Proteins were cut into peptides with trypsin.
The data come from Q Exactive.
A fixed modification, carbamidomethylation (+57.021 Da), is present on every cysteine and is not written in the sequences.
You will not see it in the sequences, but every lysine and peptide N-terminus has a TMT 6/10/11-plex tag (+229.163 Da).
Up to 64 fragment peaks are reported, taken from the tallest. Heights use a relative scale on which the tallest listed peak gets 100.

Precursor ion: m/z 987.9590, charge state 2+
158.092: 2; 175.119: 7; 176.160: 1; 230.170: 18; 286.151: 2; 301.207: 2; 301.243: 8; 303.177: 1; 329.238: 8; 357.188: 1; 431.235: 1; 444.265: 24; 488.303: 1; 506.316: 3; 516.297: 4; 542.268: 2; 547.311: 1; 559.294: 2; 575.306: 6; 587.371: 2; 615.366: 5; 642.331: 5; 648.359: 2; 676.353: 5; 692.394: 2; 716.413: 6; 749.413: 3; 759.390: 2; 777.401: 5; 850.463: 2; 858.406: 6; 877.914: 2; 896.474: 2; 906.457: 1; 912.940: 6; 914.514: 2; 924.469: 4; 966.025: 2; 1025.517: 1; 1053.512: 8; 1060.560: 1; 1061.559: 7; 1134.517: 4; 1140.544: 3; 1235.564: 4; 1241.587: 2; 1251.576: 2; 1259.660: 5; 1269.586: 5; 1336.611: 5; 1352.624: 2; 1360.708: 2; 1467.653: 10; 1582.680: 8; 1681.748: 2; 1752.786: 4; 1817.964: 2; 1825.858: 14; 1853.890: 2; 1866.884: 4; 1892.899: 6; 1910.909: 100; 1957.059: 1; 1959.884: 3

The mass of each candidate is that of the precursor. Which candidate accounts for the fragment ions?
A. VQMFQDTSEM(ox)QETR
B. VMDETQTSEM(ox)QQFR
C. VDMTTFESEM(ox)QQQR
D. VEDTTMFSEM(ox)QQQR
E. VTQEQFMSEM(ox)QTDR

C, peptide VDMTTFESEM(ox)QQQR.

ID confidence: very strong, 99%
Fragment ions:
158.092,y1-NH3
175.119,y1
230.170,whole tag
286.151,y2-NH3
301.243,a1
303.177,y2
329.238,b1
431.235,y3
444.265,b2
542.268,y4-NH3
547.311,a3
559.294,y4
575.306,b3
642.331,y5-CH4SO
648.359,a4
676.353,b4
759.390,b5-H2O
777.401,b5
858.406,y7-CH4SO
896.474,a6
906.457,b6-H2O
924.469,b6
1025.517,a7
1053.512,b7
1134.517,y9-CH4SO
1140.544,b8
1235.564,y10-CH4SO
1241.587,a9
1251.576,b9-H2O
1269.586,b9
1336.611,y11-CH4SO
1352.624,b10-CH4SO
1467.653,y12-CH4SO
1582.680,y13-CH4SO